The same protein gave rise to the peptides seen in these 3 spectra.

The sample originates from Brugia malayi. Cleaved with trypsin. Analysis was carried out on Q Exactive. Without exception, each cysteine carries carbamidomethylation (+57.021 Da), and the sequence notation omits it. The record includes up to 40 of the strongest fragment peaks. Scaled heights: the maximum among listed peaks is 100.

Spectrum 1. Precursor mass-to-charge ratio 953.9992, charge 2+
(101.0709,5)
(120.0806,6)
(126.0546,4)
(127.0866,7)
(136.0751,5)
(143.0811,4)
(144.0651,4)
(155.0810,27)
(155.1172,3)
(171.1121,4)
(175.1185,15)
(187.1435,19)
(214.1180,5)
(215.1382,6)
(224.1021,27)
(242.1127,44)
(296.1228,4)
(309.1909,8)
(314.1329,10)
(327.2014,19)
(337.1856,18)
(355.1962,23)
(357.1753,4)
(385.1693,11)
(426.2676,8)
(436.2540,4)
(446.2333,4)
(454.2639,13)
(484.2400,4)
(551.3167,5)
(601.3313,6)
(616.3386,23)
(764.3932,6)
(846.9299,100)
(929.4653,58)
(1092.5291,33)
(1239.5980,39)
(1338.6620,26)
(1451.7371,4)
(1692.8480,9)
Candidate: TIPGSIVFYPTDAVAAER
Assignment confidence: confident, 99%
Lower-ranked matches: -
Fragment annotation: 120.0806 = Imm-F, 127.0866 = int. PG-CO, 136.0751 = Imm-Y, 143.0811 = int. AA, 155.0810 = int. PG, 171.1121 = int. AV, 175.1185 = y1, 187.1435 = a2, 215.1382 = b2, 224.1021 = int. PGS-H2O, 242.1127 = int. PGS, 296.1228 = int. PTD-H2O, 314.1329 = int. PTD, 355.1962 = int. IPGS, 357.1753 = int. DAVA, 385.1693 = int. PTDA, 446.2333 = y4, 454.2639 = int. PGSIV, 484.2400 = int. PTDAV, 551.3167 = b6-H2O, 601.3313 = int. PGSIVF, 616.3386 = y6, 846.9299 = y16++, 929.4653 = y9, 1092.5291 = y10, 1239.5980 = y11, 1338.6620 = y12, 1451.7371 = y13, 1692.8480 = y16

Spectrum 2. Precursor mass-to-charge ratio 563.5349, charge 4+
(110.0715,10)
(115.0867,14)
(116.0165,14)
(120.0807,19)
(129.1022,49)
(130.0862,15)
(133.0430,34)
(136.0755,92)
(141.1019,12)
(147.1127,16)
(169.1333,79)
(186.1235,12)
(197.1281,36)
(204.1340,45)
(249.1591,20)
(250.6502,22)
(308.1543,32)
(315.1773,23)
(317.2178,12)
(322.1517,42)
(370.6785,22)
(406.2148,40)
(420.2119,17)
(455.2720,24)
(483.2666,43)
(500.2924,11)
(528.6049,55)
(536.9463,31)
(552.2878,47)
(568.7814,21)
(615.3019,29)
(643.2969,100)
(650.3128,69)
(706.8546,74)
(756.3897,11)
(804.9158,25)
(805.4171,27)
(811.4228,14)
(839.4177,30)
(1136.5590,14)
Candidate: TGRPACPVIYGNDEKFEIGK
Assignment confidence: confident, 99%
Lower-ranked matches: -
Fragment annotation: 120.0807 = Imm-F, 129.1022 = y1-H2O, 130.0862 = y1-NH3, 133.0430 = Imm-C(cam), 136.0755 = Imm-Y, 147.1127 = y1, 169.1333 = int. PV-CO, 186.1235 = y2-H2O, 197.1281 = int. PV, 204.1340 = y2, 315.1773 = b3, 317.2178 = y3, 322.1517 = b6++, 370.6785 = b7++, 420.2119 = b8++, 455.2720 = a5, 483.2666 = b5, 536.9463 = y14+++, 568.7814 = y10++, 615.3019 = a6, 643.2969 = b6, 650.3128 = y11++, 706.8546 = y12++, 756.3897 = y13++, 804.9158 = y14++, 805.4171 = y14++ iso1, 811.4228 = a8, 839.4177 = b8, 1136.5590 = y10

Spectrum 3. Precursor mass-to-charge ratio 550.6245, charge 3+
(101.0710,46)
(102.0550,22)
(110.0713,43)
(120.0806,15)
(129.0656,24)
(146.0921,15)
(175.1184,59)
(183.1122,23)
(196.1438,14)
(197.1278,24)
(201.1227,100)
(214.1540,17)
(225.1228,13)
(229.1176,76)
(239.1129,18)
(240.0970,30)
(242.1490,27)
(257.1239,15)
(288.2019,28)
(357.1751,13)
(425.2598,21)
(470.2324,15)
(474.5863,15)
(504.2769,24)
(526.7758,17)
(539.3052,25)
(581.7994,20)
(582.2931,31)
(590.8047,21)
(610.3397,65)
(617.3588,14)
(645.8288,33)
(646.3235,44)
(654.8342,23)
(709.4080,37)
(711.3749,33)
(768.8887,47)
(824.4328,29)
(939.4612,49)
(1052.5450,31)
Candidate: IDIQQLDDVANHLR
Assignment confidence: confident, 99%
Lower-ranked matches: -
Fragment annotation: 101.0710 = Imm-Q, 110.0713 = Imm-H, 175.1184 = y1, 201.1227 = a2, 214.1540 = int. IQ-CO, 229.1176 = b2, 242.1490 = int. IQ, 257.1239 = int. QQ, 288.2019 = y2, 357.1751 = int. DIQ, 425.2598 = y3, 470.2324 = y8++, 474.5863 = y12+++, 526.7758 = y9++, 539.3052 = y4, 581.7994 = y10-H2O++, 582.2931 = y10-NH3++, 590.8047 = y10++, 610.3397 = y5, 645.8288 = y11-H2O++, 646.3235 = y11-NH3++, 654.8342 = y11++, 709.4080 = y6, 711.3749 = y12++, 768.8887 = y13++, 824.4328 = y7, 939.4612 = y8, 1052.5450 = y9

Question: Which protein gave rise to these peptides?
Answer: Transketolase (bma-tkt-1, A0A0K0IYT1).

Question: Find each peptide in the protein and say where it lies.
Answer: IDIQQLDDVANHLR (4-17), TIPGSIVFYPTDAVAAER (437-454), TGRPACPVIYGNDEKFEIGK (470-489).

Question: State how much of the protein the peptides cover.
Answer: 52 of 622 residues (8%).